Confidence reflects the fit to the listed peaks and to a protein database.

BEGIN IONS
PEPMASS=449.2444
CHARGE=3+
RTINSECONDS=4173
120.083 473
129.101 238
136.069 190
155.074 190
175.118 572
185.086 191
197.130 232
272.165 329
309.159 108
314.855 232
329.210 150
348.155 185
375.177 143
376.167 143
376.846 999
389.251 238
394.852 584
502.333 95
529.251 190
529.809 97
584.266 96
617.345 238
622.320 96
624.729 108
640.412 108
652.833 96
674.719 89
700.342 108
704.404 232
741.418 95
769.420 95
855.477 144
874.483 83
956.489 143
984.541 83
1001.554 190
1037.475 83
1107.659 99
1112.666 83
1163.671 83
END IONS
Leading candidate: M[+15.9949]INPGLSDLLTR - very likely, 95%
Modifications: oxidation on M1; Elemental formula: C57H100N16O19S; Matched intensity: 18%; Cleavages seen: 6 of 11; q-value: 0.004; Protein: Alpha-1,4 glucan phosphorylase (Cgl1308, Q8NQW4); Species: Corynebacterium glutamicum; Observed mass: 1344.711 Da; Residues whose order the peaks leave open: M1-P4, S7-D8, L10-T11
Annotated peaks: {"y1": 175.118, "y3": 389.251, "y4": 502.333, "y6": 704.404, "y8": 874.483, "b5": 529.251}

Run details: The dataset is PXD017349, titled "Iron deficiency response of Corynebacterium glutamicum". organism=Corynebacterium glutamicum ATCC 13032. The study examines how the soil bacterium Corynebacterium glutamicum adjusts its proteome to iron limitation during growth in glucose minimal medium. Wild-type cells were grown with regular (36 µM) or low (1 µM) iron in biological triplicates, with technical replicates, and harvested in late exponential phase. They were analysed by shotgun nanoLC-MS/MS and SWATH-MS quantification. Cells disrupted by bead beating; soluble proteins digested in solution with trypsin; ultrafiltered through a 10 kDa filter; nanoLC-MS/MS shotgun (DDA) and SWATH-MS on a TripleTOF 6600. Sample conditions: strain: ATCC 13032; genotype: wild type; material: cells; medium: glucose minimal medium; time: late exponential phase; treatment: regular iron; dose: 36 µM iron. Digestion of the proteins employed trypsin. Source instrument: TripleTOF 6600.